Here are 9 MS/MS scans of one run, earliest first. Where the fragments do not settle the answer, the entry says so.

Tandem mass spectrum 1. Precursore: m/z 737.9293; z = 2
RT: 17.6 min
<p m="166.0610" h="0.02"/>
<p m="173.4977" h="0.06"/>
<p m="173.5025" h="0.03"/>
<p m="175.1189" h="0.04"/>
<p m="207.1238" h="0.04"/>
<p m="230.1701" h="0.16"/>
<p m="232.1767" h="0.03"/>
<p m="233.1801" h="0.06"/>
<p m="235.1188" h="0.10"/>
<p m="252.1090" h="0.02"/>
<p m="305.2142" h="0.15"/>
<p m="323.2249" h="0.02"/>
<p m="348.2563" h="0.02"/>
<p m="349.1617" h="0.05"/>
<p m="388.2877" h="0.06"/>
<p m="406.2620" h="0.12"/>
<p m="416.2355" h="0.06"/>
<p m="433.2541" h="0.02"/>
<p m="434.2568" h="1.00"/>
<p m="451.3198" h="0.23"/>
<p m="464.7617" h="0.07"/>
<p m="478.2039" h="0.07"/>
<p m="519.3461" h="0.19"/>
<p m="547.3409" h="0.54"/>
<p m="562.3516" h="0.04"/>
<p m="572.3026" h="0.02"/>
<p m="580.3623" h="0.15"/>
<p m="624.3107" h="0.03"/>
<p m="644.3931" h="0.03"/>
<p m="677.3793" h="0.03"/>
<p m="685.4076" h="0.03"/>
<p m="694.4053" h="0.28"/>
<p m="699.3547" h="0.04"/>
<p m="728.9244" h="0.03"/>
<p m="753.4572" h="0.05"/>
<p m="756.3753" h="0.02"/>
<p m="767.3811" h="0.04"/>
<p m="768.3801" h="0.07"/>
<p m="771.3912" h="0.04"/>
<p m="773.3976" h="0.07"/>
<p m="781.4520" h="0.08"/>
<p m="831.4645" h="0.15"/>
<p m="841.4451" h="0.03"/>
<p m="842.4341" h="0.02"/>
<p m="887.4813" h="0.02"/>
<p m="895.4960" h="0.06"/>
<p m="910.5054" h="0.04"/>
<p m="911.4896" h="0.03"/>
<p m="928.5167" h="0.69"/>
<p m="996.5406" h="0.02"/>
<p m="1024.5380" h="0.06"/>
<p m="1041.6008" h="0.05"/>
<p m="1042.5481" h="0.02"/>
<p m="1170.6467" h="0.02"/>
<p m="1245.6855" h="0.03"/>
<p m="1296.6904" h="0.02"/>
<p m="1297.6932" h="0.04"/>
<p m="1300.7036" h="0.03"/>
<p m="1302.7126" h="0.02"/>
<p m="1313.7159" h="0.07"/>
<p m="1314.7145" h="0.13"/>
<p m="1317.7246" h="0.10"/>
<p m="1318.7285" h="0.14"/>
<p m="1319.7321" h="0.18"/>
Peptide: [TMTpro]-EIPHNEK[TMTpro] (moderate) or [TMTpro]-ELPHNEK[TMTpro] (very weak)
Leucine and isoleucine cannot be told apart here.
Fragment assignments for the first candidate: 451.3198 [y1], 580.3623 [y2], 694.4053 [y3], 831.4645 [y4], 416.2355 [y4²⁺], 928.5167 [y5], 464.7617 [y5²⁺], 1041.6008 [y6], 434.2568 [b1], 547.3409 [b2], 644.3931 [b3], 781.4520 [b4], 895.4960 [b5], 1024.5380 [b6], 562.3516 [y2-H2O], 677.3793 [y3-NH3], 910.5054 [y5-H2O], 911.4896 [y5-NH3], 406.2620 [a1], 519.3461 [a2], 753.4572 [a4], 996.5406 [a6], 728.9244 [precursor-H2O²⁺], 207.1238 [internal-PH-CO], 235.1188 [internal-PH], 252.1090 [internal-HN], 349.1617 [internal-PHN], 478.2039 [internal-PHNE], 305.2142 [intact tag]

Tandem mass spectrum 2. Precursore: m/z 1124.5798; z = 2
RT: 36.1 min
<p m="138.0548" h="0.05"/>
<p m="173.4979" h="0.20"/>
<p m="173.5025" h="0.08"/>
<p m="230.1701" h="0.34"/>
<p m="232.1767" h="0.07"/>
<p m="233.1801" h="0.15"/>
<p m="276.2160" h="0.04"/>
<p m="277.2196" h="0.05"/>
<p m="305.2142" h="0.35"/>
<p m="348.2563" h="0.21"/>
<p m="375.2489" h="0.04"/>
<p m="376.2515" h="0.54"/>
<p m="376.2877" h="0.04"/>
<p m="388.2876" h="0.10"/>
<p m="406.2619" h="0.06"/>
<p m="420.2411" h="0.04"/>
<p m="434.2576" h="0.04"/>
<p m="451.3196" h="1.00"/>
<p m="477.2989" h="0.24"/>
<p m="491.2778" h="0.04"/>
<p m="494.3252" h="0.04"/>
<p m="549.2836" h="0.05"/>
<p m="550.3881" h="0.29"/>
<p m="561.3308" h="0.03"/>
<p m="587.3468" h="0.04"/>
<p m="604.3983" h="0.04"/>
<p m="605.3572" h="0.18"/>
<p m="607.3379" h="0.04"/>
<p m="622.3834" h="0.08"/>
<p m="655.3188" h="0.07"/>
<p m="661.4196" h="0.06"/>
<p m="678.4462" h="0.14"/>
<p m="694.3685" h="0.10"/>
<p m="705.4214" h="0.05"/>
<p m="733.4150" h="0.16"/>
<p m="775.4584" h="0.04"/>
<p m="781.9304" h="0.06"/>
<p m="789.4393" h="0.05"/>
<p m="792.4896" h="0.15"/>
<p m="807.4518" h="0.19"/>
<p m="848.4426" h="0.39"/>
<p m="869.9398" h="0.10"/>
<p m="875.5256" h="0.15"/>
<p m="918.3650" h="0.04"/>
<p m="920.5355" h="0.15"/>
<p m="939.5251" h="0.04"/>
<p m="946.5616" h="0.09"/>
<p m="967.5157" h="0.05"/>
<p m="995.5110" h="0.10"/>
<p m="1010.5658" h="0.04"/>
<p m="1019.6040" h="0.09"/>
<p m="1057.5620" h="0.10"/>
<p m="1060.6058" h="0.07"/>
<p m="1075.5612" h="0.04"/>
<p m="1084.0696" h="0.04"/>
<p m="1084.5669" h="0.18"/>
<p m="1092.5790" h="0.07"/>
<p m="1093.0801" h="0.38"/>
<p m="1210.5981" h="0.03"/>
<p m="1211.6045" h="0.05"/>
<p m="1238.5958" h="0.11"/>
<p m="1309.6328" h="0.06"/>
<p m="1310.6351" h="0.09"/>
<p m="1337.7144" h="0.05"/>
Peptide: [TMTpro]-ATQQDFENAM[Oxidation]NQVK[TMTpro] (very strong)
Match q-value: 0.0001; Source protein: Enoyl-CoA delta isomerase 2 (Eci2, Q5XIC0)
Fragment assignments: 451.3196 [y1], 550.3881 [y2], 678.4462 [y3], 792.4896 [y4], 939.5251 [y5], 1010.5658 [y6], 376.2515 [b1], 477.2989 [b2], 605.3572 [b3], 733.4150 [b4], 848.4426 [b5], 995.5110 [b6], 1238.5958 [b8], 1309.6328 [b9], 661.4196 [y3-NH3], 775.4584 [y4-NH3], 875.5256 [y5-CH4SO], 946.5616 [y6-CH4SO], 1060.6058 [y7-CH4SO], 587.3468 [b3-H2O], 348.2563 [a1], 705.4214 [a4], 967.5157 [a6], 1210.5981 [a8], 1092.5790 [precursor-CH4SO²⁺], 305.2142 [intact tag], 1211.6045 [a8 isotope], 1310.6351 [b9 isotope]

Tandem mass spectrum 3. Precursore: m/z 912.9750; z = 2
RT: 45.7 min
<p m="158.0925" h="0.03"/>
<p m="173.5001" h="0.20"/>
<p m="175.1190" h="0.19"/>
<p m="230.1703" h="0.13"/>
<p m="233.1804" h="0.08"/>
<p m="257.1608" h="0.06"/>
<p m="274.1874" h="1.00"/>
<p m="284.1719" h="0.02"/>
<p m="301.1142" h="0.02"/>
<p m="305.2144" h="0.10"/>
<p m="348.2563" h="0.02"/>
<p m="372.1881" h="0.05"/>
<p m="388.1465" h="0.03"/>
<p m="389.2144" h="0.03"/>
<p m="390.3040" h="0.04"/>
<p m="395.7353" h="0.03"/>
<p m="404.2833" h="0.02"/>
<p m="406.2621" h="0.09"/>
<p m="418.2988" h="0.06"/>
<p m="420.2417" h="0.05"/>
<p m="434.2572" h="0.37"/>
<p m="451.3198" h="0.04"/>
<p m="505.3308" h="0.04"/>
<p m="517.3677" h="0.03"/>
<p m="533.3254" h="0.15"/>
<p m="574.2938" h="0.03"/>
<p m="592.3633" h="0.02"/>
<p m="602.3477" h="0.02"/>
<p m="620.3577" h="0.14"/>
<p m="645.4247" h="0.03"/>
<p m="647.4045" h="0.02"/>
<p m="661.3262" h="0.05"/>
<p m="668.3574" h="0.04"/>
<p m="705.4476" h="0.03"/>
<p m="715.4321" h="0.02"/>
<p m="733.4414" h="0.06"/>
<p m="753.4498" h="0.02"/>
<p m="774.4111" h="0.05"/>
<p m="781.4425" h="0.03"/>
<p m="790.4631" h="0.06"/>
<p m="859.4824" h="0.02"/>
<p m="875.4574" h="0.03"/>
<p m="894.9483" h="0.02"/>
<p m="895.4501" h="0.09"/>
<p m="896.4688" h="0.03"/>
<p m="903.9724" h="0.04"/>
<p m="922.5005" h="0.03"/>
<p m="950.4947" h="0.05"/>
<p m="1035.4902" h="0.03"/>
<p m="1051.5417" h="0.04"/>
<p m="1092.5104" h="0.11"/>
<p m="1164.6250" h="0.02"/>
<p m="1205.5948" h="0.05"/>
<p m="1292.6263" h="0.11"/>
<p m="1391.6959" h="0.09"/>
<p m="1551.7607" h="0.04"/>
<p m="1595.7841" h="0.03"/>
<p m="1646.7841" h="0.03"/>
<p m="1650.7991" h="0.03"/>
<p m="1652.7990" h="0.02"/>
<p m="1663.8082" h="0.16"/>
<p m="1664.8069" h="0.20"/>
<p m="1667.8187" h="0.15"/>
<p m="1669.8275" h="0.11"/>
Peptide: [TMTpro]-EVSLGC[Carbamidomethyl]TLSGQDVR (very strong)
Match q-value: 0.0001; Source protein: Beta-2-syntrophin (Sntb2, D3ZMX6)
Fragment assignments: 175.1190 [y1], 274.1874 [y2], 389.2144 [y3], 574.2938 [y5], 661.3262 [y6], 774.4111 [y7], 875.4574 [y8], 1035.4902 [y9], 1092.5104 [y10], 1205.5948 [y11], 1292.6263 [y12], 1391.6959 [y13], 434.2572 [b1], 533.3254 [b2], 620.3577 [b3], 733.4414 [b4], 790.4631 [b5], 950.4947 [b6], 1051.5417 [b7], 1164.6250 [b8], 1551.7607 [b12], 158.0925 [y1-NH3], 257.1608 [y2-NH3], 372.1881 [y3-NH3], 602.3477 [b3-H2O], 715.4321 [b4-H2O], 406.2621 [a1], 505.3308 [a2], 592.3633 [a3], 705.4476 [a4], 922.5005 [a6], 903.9724 [precursor-H2O²⁺], 301.1142 [internal-GQD], 388.1465 [internal-SGQD], 305.2144 [intact tag]

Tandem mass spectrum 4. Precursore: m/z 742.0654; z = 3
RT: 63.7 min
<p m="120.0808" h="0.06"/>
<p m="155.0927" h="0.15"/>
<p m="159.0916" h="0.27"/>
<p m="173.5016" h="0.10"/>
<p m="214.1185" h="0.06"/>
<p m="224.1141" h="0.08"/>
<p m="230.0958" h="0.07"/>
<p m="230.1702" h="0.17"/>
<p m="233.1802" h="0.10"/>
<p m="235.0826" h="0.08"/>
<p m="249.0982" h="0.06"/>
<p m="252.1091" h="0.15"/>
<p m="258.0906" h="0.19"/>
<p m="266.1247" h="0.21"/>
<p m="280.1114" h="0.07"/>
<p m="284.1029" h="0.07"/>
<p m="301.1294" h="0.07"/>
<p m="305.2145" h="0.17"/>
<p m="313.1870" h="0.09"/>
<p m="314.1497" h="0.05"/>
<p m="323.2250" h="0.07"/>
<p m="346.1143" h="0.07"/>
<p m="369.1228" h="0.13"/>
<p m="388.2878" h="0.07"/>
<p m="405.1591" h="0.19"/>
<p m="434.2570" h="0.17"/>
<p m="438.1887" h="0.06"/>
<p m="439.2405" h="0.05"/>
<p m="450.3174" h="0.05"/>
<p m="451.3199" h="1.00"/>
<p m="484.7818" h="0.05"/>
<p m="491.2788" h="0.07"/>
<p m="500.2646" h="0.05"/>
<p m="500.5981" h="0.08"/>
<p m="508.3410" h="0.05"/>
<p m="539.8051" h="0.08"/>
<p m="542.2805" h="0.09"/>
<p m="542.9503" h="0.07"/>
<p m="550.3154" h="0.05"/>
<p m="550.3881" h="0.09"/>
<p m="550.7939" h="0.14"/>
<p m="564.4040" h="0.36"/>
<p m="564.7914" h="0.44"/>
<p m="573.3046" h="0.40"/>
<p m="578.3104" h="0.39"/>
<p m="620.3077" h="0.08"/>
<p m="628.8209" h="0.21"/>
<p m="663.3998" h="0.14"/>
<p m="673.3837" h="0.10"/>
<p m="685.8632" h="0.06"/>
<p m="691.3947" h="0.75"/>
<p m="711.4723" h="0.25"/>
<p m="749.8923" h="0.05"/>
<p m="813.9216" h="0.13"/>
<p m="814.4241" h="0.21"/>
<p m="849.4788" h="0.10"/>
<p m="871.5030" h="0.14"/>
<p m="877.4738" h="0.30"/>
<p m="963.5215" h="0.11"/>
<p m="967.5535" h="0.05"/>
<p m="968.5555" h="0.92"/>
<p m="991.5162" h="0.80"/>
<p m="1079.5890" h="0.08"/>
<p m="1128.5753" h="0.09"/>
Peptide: [TMTpro]-EGSIWNHQPC[Carbamidomethyl]FLK[TMTpro] (very strong)
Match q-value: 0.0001; Source protein: Lman2 protein (Lman2, B0BNG3)
Fragment assignments: 451.3199 [y1], 564.4040 [y2], 711.4723 [y3], 871.5030 [y4], 968.5555 [y5], 484.7818 [y5²⁺], 434.2570 [b1], 491.2788 [b2], 578.3104 [b3], 691.3947 [b4], 877.4738 [b5], 991.5162 [b6], 1128.5753 [b7], 564.7914 [b7²⁺], 628.8209 [b8²⁺], 1079.5890 [y6-NH3], 673.3837 [b4-H2O], 620.3077 [b8-NH3²⁺], 550.3154 [a3], 663.3998 [a4], 849.4788 [a5], 963.5215 [a6], 224.1141 [internal-NH-CO], 230.0958 [internal-PC[Carbamidomethyl]-CO], 252.1091 [internal-NH], 258.0906 [internal-PC[Carbamidomethyl]], 266.1247 [internal-HQ], 301.1294 [internal-WN], 405.1591 [internal-PC[Carbamidomethyl]F], 438.1887 [internal-WNH], 120.0808 [F immonium], 159.0916 [W immonium], 305.2145 [intact tag]

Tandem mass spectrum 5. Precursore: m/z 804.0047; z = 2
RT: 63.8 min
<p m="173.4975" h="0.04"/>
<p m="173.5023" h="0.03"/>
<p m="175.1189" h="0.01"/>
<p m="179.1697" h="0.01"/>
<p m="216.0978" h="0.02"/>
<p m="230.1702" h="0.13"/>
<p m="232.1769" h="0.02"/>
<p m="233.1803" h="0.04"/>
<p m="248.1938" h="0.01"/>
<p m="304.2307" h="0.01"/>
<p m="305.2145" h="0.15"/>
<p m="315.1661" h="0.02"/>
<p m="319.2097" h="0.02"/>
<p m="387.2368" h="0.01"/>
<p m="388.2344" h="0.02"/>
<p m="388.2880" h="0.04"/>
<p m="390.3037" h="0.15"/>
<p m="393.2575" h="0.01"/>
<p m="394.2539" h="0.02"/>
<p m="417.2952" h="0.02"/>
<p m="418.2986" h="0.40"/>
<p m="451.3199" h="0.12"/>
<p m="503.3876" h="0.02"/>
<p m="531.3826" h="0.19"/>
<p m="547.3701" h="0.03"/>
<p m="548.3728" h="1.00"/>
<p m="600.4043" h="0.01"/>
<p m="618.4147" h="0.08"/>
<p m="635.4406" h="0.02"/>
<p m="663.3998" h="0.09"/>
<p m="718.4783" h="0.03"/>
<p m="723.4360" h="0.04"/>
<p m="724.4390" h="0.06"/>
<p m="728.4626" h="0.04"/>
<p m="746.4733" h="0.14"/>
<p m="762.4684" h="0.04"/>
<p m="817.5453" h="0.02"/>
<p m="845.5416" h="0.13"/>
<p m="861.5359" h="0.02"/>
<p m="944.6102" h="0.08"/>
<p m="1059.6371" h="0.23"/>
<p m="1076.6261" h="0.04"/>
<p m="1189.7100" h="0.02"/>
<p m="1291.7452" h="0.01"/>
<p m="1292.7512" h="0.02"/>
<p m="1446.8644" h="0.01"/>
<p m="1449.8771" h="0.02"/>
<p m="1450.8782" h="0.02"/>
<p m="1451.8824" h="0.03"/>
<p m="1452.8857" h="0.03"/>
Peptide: [TMTpro]-IISQVVDPK[TMTpro] (very strong)
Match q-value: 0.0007
Fragment assignments: 451.3199 [y1], 548.3728 [y2], 663.3998 [y3], 762.4684 [y4], 861.5359 [y5], 1076.6261 [y7], 1189.7100 [y8], 418.2986 [b1], 531.3826 [b2], 618.4147 [b3], 746.4733 [b4], 845.5416 [b5], 944.6102 [b6], 1059.6371 [b7], 600.4043 [b3-H2O], 728.4626 [b4-H2O], 390.3037 [a1], 503.3876 [a2], 718.4783 [a4], 817.5453 [a5], 216.0978 [internal-SQ], 315.1661 [internal-SQV], 305.2145 [intact tag]

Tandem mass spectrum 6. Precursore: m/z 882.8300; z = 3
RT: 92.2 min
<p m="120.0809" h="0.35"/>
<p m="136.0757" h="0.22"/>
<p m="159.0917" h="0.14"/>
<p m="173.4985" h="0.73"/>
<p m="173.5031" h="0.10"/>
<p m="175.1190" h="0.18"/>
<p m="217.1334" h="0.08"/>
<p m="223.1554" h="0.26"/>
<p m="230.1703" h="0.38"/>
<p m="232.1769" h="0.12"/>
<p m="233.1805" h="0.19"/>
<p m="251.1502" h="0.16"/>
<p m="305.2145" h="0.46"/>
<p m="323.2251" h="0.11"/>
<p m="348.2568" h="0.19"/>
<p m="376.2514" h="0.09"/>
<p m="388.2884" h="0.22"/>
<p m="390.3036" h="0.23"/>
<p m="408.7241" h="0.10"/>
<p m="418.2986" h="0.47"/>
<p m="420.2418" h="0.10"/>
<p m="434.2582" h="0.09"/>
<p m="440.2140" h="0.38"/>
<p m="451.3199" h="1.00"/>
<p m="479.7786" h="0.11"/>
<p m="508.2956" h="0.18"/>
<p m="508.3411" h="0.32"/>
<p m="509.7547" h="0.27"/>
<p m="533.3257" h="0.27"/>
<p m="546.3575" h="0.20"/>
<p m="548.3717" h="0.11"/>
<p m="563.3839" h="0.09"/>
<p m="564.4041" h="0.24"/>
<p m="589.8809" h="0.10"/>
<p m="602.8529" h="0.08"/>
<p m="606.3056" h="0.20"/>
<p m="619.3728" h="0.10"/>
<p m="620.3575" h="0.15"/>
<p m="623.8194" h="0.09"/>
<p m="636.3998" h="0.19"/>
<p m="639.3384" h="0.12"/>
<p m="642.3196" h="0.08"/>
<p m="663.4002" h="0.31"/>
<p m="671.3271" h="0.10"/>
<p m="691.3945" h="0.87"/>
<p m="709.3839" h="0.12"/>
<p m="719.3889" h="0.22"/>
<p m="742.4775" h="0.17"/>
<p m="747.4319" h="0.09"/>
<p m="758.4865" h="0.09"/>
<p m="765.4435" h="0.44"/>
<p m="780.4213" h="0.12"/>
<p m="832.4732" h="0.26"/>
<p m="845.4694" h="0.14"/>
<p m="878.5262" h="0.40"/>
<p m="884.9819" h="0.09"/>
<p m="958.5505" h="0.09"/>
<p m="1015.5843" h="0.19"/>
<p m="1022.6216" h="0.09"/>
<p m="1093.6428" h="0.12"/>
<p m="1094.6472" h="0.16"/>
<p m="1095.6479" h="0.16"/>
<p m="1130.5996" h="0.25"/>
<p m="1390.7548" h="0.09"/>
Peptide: [TMTpro]-IDSAPGLGDFLQLHIEQGK[TMTpro] (very strong)
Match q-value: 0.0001
Fragment assignments: 451.3199 [y1], 508.3411 [y2], 636.3998 [y3], 765.4435 [y4], 878.5262 [y5], 508.2956 [y6²⁺], 418.2986 [b1], 533.3257 [b2], 620.3575 [b3], 691.3945 [b4], 845.4694 [b6], 958.5505 [b7], 1130.5996 [b9], 1390.7548 [b11], 884.9819 [b14²⁺], 619.3728 [y3-NH3], 747.4319 [y4-H2O], 390.3036 [a1], 663.4002 [a4], 223.1554 [internal-LH-CO], 251.1502 [internal-LH], 440.2140 [internal-PGLGD], 120.0809 [F immonium], 305.2145 [intact tag]

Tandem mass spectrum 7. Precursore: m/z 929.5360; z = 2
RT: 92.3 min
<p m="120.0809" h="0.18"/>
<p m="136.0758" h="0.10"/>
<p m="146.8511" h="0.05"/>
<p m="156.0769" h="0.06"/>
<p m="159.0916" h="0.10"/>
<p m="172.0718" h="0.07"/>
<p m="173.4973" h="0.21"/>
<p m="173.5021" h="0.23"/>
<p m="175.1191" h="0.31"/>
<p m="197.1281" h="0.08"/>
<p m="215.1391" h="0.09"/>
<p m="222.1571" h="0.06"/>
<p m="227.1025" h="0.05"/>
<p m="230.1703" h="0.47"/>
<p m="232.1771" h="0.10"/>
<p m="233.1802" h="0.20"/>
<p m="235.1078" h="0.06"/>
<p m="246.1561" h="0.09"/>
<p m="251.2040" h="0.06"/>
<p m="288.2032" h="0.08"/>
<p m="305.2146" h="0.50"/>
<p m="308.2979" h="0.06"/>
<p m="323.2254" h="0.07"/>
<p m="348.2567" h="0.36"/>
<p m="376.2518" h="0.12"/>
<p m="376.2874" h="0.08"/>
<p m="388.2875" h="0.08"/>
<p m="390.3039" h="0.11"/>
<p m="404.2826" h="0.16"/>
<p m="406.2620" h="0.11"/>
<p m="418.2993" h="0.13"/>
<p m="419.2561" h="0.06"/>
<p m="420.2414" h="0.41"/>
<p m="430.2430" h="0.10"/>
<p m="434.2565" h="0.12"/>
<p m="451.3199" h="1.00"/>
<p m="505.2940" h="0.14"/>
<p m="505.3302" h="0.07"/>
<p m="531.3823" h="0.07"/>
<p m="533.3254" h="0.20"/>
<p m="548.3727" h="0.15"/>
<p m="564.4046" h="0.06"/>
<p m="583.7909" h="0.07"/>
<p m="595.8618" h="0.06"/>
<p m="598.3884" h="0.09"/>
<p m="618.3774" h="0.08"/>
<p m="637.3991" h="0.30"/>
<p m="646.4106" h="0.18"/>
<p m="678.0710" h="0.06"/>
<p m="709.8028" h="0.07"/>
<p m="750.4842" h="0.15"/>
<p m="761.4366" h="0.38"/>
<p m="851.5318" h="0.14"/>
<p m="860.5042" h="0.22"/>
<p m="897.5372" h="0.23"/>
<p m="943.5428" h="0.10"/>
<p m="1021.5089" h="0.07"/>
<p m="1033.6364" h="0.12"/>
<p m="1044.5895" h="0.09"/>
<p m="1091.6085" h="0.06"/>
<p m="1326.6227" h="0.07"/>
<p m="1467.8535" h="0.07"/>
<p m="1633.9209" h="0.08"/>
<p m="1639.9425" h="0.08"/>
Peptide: [TMTpro]-DLIDVM[Oxidation]TLWK[TMTpro] (very strong)
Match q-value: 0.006; Source protein: F-box only protein 6 (Fbxo6, Q923V4)
Fragment assignments: 451.3199 [y1], 637.3991 [y2], 750.4842 [y3], 851.5318 [y4], 420.2414 [b1], 533.3254 [b2], 646.4106 [b3], 761.4366 [b4], 860.5042 [b5], 1033.6364 [y6-CH4SO], 943.5428 [b6-CH4SO], 1044.5895 [b7-CH4SO], 505.3302 [a2], 897.5372 [precursor-CH4SO²⁺], 159.0916 [W immonium], 305.2146 [intact tag]

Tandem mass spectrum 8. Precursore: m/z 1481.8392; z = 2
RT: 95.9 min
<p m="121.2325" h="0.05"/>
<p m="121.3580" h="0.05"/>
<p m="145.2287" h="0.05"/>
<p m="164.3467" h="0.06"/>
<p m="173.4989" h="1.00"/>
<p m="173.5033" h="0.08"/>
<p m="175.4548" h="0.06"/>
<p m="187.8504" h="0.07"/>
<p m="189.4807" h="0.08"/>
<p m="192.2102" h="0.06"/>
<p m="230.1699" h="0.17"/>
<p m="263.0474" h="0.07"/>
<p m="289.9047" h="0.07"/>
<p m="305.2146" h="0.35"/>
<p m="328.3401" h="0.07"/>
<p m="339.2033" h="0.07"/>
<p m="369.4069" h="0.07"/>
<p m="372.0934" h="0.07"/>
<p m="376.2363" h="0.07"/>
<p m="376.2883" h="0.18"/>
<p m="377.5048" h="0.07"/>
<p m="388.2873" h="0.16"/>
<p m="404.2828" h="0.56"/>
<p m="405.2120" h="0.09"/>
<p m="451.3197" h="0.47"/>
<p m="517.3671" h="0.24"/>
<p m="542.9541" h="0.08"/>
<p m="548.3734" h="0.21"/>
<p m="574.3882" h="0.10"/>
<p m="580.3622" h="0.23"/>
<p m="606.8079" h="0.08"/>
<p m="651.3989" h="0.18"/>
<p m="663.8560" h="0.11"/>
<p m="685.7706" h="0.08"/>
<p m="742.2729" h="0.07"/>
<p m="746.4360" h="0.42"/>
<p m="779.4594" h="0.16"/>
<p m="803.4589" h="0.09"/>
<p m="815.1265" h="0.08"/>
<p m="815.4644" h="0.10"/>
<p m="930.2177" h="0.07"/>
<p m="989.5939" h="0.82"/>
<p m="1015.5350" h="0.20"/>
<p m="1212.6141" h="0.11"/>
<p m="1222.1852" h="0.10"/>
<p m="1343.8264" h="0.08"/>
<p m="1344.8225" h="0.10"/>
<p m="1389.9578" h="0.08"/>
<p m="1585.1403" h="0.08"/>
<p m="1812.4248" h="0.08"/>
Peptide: [TMTpro]-VLGGDGPDQSIYIGAIIPLGAAEK[TMTpro] (very strong)
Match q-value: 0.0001
Fragment assignments: 451.3197 [y1], 580.3622 [y2], 651.3989 [y3], 779.4594 [y5], 989.5939 [y7], 1343.8264 [y11], 404.2828 [b1], 517.3671 [b2], 574.3882 [b3], 746.4360 [b5], 803.4589 [b6], 1015.5350 [b8], 1212.6141 [b10-H2O], 376.2883 [a1], 339.2033 [internal-PLGA], 405.2120 [internal-YIGA], 305.2146 [intact tag], 1344.8225 [y11 isotope]

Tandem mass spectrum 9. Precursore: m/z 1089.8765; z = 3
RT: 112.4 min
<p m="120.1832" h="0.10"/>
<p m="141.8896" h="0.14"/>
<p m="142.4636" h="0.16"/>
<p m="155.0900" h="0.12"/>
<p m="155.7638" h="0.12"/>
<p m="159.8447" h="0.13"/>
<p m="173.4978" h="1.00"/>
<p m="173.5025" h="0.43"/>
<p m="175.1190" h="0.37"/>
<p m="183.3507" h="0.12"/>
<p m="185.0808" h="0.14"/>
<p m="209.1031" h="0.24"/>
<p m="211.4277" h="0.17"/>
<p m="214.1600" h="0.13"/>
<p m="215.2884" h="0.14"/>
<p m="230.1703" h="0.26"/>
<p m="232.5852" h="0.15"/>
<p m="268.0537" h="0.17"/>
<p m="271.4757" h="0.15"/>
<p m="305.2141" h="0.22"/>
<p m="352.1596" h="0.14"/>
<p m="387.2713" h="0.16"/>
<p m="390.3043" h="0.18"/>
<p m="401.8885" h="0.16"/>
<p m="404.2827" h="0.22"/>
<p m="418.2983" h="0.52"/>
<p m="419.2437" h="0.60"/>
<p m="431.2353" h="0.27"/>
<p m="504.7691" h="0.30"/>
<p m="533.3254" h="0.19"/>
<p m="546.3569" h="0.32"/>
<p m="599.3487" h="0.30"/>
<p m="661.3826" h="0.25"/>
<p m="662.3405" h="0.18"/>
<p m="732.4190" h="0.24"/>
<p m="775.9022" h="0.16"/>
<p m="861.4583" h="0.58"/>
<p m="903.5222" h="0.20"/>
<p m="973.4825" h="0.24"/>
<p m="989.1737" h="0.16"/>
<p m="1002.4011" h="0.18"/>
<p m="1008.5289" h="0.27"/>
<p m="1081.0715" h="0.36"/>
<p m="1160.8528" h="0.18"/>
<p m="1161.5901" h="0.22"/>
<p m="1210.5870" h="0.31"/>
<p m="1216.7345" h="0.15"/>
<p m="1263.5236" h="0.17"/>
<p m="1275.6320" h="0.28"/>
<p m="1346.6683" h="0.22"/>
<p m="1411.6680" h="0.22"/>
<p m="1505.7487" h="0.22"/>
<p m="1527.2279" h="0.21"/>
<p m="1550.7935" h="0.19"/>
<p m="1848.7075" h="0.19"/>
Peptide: [TMTpro]-VEQAEFSDLNLVAHANGGFSVDM[Oxidation]EVLR (strong)
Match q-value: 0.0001; Source protein: Synapsin-1 (Syn1, P09951)
Fragment assignments: 175.1190 [y1], 387.2713 [y3], 404.2827 [b1], 533.3254 [b2], 661.3826 [b3], 732.4190 [b4], 861.4583 [b5], 1008.5289 [b6], 1210.5870 [b8], 1550.7935 [b11], 599.3487 [y5-CH4SO], 1161.5901 [y11-CH4SO], 1275.6320 [y12-CH4SO], 1346.6683 [y13-CH4SO], 305.2141 [intact tag]

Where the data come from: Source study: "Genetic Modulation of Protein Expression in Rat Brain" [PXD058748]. Sample organism: Rattus norvegicus. Sample conditions: material: whole brain. The proteins underwent trypsin digestion. Acquired on Orbitrap Fusion with HCD.